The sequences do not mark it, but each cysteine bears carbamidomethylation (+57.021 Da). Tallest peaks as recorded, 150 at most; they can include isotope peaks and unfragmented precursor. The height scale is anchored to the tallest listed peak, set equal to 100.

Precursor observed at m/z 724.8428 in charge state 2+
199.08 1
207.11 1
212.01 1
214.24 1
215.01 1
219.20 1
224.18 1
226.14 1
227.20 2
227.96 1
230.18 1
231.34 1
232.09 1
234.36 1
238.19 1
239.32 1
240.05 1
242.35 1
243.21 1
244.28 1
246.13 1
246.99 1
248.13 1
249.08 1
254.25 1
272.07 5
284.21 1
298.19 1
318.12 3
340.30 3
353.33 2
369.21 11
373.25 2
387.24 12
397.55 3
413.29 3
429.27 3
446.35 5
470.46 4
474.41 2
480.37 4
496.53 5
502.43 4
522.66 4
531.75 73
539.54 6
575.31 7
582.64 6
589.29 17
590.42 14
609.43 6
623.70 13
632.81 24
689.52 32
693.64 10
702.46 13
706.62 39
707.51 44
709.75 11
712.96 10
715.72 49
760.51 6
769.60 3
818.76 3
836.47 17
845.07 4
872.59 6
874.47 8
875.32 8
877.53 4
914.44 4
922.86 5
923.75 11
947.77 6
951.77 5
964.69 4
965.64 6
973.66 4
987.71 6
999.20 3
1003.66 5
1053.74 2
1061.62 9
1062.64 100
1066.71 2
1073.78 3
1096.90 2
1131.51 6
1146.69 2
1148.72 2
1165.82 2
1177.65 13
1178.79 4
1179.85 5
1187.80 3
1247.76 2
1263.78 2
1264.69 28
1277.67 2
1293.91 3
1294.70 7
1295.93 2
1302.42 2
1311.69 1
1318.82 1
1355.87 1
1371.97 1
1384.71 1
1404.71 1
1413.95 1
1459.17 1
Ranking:
1. ALSDPEFNEQYK[Label:13C(6)15N(2)], probability 99%
Mass error: -0.0 ppm
Protein match: Thymidylate synthase (thyA, A6QGX8)
Position in protein: 111-122
Taxon: Staphylococcus aureus
Observed mass: 1447.671 Da
Order taken from the database: A1-L2
Peak identities:
* 1062.64 = y8
* 531.75 = y8^2
* 715.72 = prec-18^2
* 689.52 = y5
* 1264.69 = y10
* 632.81 = y10^2
* 836.47 = y6
* 589.29 = y9^2
* 1177.65 = y9
* 387.24 = b4
* 369.21 = b4-18
* 874.47 = b8
* 575.31 = y4
* 1294.70 = b11
* 965.64 = y7
* 760.51 = b7
* 1131.51 = b10
* 1003.66 = b9
* 446.35 = y3
* 1178.79 = y9 M+1
* 429.27 = y3-17
* 1277.67 = b11-17

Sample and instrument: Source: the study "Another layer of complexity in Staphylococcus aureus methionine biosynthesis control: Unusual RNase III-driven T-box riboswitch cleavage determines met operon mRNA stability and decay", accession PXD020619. Sample origin: Staphylococcus aureus subsp. aureus str. Newman. Proteolytic enzyme: trypsin. Fragment masses are of low resolution, good to about 0.5 m/z.